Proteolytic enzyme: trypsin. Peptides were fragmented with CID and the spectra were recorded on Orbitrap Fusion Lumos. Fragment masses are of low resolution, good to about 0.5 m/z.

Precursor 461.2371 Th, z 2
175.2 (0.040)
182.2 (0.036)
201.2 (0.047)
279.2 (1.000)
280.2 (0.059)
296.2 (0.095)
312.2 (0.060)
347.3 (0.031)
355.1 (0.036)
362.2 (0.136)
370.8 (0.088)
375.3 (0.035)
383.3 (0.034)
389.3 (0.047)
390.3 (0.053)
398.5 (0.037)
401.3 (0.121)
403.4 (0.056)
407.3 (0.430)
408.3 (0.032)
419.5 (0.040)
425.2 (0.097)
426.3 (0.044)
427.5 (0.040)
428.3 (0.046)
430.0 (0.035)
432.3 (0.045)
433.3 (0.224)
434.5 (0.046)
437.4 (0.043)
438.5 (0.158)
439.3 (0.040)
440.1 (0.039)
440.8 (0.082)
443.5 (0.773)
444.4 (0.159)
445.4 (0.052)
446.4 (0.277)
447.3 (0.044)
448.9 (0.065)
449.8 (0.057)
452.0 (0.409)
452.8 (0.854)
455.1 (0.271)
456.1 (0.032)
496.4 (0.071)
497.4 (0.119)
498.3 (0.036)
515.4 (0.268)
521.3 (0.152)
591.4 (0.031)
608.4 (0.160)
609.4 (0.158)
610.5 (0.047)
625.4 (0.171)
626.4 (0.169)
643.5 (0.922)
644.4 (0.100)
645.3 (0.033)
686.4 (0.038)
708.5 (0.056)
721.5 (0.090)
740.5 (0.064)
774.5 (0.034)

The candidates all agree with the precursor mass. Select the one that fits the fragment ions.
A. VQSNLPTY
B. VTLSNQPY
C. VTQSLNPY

Answer: B (VTLSNQPY). Looking at matched b and y ions, we get 2 for A, 11 for B and 6 for C.

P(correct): 99%
Fragment assignments:
mz,ion
182.2,y1
201.2,b2
279.2,y2
296.2,b3-H2O
383.3,b4-H2O
389.3,y3-H2O
390.3,y3-NH3
401.3,b4
407.3,y3
408.3,y3 iso1
452.0,prec-H2O²⁺
497.4,b5-H2O
515.4,b5
521.3,y4
591.4,y5-NH3
608.4,y5
625.4,b6-H2O
643.5,b6
644.4,b6 iso1
721.5,y6
740.5,b7